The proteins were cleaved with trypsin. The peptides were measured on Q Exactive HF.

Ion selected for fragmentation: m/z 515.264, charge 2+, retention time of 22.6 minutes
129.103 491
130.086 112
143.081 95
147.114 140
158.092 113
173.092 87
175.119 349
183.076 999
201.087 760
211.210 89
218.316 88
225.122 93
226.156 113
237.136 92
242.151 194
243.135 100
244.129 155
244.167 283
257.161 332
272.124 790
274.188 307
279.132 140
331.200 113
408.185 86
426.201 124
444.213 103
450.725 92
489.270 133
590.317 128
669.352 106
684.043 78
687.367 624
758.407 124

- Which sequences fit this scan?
  [+42.0106]-SAAAPTTGSPK (confidence 0.99)

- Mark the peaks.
  147.114 [y1+]; 244.167 [y2+]; 331.200 [y3+]; 489.270 [y5+]; 590.317 [y6+]; 687.367 [y7+]; 758.407 [y8+]; 201.087 [b2+]; 272.124 [b3+]; 129.103 [y1-H2O+]; 130.086 [y1-NH3+]; 226.156 [y2-H2O+]; 669.352 [y7-H2O+]; 183.076 [b2-H2O+]; 173.092 [a2+]; 244.129 [a3+]; 143.081 [int. AA]; 444.213 [int. PTTGS]

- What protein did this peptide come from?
  Mitochondrial phosphate carrier protein (Aud_008052, A0A8H3RGZ8, Aspergillus udagawae), residues 2 to 12; the same sequence is also encoded elsewhere (other genes: 3).

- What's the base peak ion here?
  m/z 183.076 is due to b2-H2O+, that is, the first 2 residues (SA), charge 1+ after loss of water.

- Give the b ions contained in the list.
  b2 and b3.